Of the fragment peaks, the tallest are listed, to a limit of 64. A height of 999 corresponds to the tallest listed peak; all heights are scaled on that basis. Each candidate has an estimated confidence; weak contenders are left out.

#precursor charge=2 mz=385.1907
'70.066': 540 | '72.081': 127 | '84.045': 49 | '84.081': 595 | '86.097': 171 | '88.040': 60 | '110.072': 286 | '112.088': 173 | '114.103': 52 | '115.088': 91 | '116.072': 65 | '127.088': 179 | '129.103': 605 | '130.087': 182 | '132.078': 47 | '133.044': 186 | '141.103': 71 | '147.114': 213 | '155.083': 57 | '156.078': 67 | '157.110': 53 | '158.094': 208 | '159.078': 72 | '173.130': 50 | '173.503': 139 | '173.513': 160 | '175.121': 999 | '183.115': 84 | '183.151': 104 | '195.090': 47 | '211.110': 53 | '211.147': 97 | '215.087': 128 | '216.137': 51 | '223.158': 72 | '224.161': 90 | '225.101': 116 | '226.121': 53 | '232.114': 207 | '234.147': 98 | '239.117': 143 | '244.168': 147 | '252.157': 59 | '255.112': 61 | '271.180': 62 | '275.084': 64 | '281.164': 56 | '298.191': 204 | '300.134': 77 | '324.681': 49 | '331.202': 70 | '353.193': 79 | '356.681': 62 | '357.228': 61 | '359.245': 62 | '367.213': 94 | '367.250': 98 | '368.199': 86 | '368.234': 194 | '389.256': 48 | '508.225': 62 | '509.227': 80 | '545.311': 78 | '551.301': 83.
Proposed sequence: GPM(+15.99)HSPK
Est. probability: 98%
Modified residues: oxidation on M3 | Monoisotopic mass: 768.3589 Da | Matched intensity: 36% | Bonds covered: 5 of 6 | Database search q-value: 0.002 | Protein match: Carboxypeptidase S (CPS1, P27614) | Location: 56-62 | Species: Saccharomyces cerevisiae | Order not shown by the fragments: M3-H4
Annotated peaks: 70.066 (imm(P)) | 84.081 (imm(K-NH3)) | 110.072 (imm(H)) | 127.088 (a2) | 129.103 (y1-H2O) | 130.087 (y1-NH3) | 147.114 (y1) | 155.083 (b2) | 226.121 (y4-NH3++) | 244.168 (y2) | 324.681 (y6-CH4SO++) | 331.202 (y3) | 353.193 (p-CH4SO++) | 356.681 (y6++) | 551.301 (y5-CH4SO)

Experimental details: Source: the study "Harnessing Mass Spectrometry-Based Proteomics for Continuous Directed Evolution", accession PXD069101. organism=Saccharomyces cerevisiae. The proteins were cleaved with trypsin. Fragmented using HCD.